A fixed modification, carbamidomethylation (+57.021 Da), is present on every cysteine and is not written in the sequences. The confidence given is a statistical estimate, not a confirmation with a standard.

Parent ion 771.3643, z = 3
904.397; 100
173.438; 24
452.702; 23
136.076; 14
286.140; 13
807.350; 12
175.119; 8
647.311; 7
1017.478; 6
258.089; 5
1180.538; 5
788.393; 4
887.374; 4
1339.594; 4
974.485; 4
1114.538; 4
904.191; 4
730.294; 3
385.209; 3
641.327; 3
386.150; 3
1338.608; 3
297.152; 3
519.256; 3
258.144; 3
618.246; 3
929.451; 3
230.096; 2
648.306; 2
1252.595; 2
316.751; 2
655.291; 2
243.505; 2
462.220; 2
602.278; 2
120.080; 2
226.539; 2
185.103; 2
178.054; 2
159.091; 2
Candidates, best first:
1. DGLVGAQFWSAYIPCQTQDR (prob. 99%)
Formula: C102H150N28O32S; Monoisotopic mass: 2311.0692 Da; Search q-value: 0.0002; Protein match: Dipeptidase 3 (Dpep3, Q9DA79); Organism: Mus musculus; Residues whose order the peaks leave open: D1-L3, G5-Q7, S10-A11, T17-D19
Assigned peaks:
904.40  y7
452.70  y7^2+
136.08  imm(Y)
286.14  b3
807.35  y6
175.12  y1
647.31  y5
1017.48  y8
258.09  int. PC
1180.54  y9
788.39  b8
887.37  y7-17
974.49  b9
1114.54  b11-18
385.21  b4
641.33  b7
386.15  int. PCQ
1338.61  y11
519.26  y4
258.14  a3
230.10  int. PC-28
120.08  imm(F)
159.09  imm(W)

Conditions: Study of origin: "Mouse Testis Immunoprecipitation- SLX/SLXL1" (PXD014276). This one is from Mus musculus. Immunoprecipitation of SLX/SLXL1 from mouse testis lysate followed by mass spectrometry. Testes from wild type, Slx knockout, Slxl1 knockout and double knockout males were compared to identify interacting proteins. Sample conditions: material: testis lysate; treatment: SLX/SLXL1 antibody immunoprecipitation. The digestion used trypsin. MS2 fragmentation method: HCD.